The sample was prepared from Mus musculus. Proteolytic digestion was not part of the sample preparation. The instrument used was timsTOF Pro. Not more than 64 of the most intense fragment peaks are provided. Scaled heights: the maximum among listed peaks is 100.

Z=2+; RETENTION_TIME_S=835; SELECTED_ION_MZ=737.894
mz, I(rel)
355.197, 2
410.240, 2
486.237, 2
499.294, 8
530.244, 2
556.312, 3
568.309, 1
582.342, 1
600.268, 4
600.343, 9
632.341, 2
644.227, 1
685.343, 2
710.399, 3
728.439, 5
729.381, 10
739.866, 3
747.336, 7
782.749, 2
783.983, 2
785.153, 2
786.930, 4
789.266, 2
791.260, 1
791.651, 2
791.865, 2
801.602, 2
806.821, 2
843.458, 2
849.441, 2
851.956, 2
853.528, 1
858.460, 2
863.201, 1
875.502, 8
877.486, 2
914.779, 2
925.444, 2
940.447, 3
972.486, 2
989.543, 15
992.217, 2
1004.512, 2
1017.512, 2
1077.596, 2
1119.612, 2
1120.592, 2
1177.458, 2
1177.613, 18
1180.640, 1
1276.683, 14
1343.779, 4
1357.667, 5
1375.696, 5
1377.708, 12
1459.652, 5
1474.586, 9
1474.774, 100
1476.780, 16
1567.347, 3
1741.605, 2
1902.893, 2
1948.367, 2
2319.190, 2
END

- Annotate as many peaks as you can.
  355.20 → b4
486.24 → b5
499.29 → y5
582.34 → y6-H2O
600.34 → y6
728.44 → y7
729.38 → p-NH3++
747.34 → b7
875.50 → y8
989.54 → y9
1120.59 → y10
1177.61 → y11
1276.68 → y12
1377.71 → y13
1474.77 → p

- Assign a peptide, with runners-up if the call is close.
  PTVGMNFKTPRGAV 99%

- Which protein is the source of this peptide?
  Small ribosomal subunit protein eS17 (Rps17, P63276), residues 122 to 135.

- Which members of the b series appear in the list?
  b4, b5 and b7.

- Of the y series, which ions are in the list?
  y5, y6, y7, y8, y9, y10, y11, y12 and y13.